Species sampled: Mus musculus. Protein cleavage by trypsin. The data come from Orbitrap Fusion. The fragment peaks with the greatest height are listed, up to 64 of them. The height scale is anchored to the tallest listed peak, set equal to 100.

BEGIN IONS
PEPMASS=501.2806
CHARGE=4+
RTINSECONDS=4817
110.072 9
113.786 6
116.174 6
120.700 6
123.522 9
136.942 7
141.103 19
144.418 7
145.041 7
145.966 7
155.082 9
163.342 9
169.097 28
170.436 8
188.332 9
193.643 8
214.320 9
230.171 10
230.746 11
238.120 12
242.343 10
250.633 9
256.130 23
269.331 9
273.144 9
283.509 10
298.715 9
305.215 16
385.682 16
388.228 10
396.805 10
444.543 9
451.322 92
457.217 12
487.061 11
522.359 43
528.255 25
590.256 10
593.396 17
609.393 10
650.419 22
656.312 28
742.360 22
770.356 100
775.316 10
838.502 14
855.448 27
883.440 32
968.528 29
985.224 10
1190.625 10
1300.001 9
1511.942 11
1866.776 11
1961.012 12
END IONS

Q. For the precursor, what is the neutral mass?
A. The calculation (m/z − 1.00728) × 4 returns 2001.093 Da.

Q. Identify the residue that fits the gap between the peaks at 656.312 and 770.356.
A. Observed 114.044, residue mass 114.043, matched to asparagine (N).

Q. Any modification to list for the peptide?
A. Yes. On the peptide: a TMTpro tag on K18.

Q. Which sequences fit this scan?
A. DGRGAAQNIIPASTGAAK[TMTpro]
Confidence: 0.99

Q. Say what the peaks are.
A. 141.103 = internal PA-CO, 169.097 = internal PA, 238.120 = internal PAS-H2O, 256.130 = internal PAS, 305.215 = intact tag, 385.682 = b8(2+), 451.322 = y1, 457.217 = b5, 522.359 = y2, 528.255 = b6, 593.396 = y3, 650.419 = y4, 656.312 = b7, 742.360 = a8, 770.356 = b8, 838.502 = y6, 855.448 = a9, 883.440 = b9

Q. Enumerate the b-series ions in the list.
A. b5, b6, b7, b8 and b9.